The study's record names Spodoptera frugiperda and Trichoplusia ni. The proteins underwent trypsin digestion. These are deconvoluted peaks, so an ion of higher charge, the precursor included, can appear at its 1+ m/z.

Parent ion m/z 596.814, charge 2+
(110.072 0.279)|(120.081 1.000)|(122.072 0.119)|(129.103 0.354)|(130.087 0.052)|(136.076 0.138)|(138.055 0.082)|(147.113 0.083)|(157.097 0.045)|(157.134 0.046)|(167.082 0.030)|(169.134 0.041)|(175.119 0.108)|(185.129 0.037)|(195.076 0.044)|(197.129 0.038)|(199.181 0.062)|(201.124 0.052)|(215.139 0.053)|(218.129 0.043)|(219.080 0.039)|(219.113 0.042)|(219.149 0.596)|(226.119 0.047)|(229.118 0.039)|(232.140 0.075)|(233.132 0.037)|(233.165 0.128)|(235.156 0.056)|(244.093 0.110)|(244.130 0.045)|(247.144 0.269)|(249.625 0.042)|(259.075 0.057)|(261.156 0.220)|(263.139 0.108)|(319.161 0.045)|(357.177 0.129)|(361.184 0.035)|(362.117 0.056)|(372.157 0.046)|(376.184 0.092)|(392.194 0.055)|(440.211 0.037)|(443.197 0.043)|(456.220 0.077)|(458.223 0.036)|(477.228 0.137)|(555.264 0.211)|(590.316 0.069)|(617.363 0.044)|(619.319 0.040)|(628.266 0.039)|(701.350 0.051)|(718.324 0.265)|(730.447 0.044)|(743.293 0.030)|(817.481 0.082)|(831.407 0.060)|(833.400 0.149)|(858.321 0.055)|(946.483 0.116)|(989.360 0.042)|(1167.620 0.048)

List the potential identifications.
VFIDQLTDNK (prob. 99%)

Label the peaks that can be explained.
imm. F at 120.081; y1-H2O at 129.103; y1-NH3 at 130.087; y1 at 147.113; int. LT-H2O at 197.129; int. ID-CO at 201.124; int. LT at 215.139; a2 at 219.149; int. ID at 229.118; int. DQ at 244.093; y2-NH3 at 244.130; b2 at 247.144; y2 at 261.156; int. IDQ at 357.177; y3 at 376.184; int. DQLT at 458.223; y4 at 477.228; y5 at 590.316; y6-NH3 at 701.350; y7 at 833.400; y8 at 946.483

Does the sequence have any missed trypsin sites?
None were missed.

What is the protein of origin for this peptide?
receptor protein-tyrosine kinase (LOC118263406, A0A9R0EAV7, Spodoptera frugiperda), residues 934 to 943; it is shared, with other genes numbering 2.

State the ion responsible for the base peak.
m/z 120.081 corresponds to imm. F, i.e. the immonium ion of phenylalanine.

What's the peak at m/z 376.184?
m/z 376.184 is assigned as y3, that is, the last 3 residues (DNK), charge 1+.